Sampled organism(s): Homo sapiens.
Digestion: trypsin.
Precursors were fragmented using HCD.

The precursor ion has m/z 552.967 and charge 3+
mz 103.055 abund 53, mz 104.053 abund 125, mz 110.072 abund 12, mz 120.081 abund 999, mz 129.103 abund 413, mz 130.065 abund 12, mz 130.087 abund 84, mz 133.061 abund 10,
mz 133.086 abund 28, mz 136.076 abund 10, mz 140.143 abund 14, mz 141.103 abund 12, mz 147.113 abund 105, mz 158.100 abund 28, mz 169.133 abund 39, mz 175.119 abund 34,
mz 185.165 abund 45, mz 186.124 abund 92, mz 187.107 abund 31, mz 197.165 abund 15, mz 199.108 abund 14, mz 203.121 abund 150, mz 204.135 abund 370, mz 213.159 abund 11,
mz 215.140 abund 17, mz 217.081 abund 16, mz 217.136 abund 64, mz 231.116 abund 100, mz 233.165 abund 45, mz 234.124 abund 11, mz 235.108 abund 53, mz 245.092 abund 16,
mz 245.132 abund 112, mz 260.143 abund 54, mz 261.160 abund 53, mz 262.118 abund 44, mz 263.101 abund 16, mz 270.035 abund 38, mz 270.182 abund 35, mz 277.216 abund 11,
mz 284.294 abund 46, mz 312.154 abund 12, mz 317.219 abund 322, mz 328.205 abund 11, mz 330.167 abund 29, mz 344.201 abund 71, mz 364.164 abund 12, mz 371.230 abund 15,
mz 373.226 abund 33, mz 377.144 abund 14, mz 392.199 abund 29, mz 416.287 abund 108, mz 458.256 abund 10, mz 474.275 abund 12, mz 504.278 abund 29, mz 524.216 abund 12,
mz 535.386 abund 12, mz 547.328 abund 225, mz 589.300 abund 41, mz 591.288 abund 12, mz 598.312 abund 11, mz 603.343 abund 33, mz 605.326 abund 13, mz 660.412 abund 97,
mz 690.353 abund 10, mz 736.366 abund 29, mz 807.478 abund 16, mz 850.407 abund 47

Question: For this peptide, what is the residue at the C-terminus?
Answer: Lysine, symbol K.

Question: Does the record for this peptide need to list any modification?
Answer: Nope.

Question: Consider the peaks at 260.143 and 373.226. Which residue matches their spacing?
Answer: That is a gap of 113.083, so it matches leucine or isoleucine (L/I) (residue mass 113.084).

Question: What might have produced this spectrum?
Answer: MKLTDFNFLMVLGK (99%)

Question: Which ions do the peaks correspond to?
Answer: [(104.05, "immonium M"), (120.08, "immonium F"), (129.10, "y1-H2O"), (130.09, "y1-NH3"), (147.11, "y1"), (185.17, "internal VL-CO"), (186.12, "y2-H2O"), (187.11, "y2-NH3"), (203.12, "internal MV-CO"), (204.14, "y2"), (213.16, "internal VL"), (215.14, "internal LT"), (217.08, "internal TD"), (217.14, "internal LM-CO"), (231.12, "internal MV"), (233.17, "internal FL-CO"), (234.12, "internal FN-CO"), (235.11, "internal DF-CO"), (245.13, "internal LM"), (260.14, "b2"), (261.16, "internal FL"), (262.12, "internal FN"), (263.10, "internal DF"), (270.18, "internal VLG"), (312.15, "internal LTD-H2O"), (317.22, "y3"), (330.17, "internal LTD"), (344.20, "internal LMV"), (373.23, "b3"), (377.14, "internal DFN"), (392.20, "internal FLM"), (416.29, "y4"), (474.28, "b4"), (524.22, "internal DFNF"), (547.33, "y5"), (589.30, "b5"), (660.41, "y6"), (736.37, "b6"), (807.48, "y7"), (850.41, "b7")]

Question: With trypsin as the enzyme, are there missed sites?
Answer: 1 missed: after K2.

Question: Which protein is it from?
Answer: Protein kinase C beta type (PRKCB, P05771), residues 337 to 350.

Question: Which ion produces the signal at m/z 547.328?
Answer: It is y5 at m/z 547.328: the last 5 residues (MVLGK), charge 1+.

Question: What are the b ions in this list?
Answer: b2, b3, b4, b5, b6 and b7.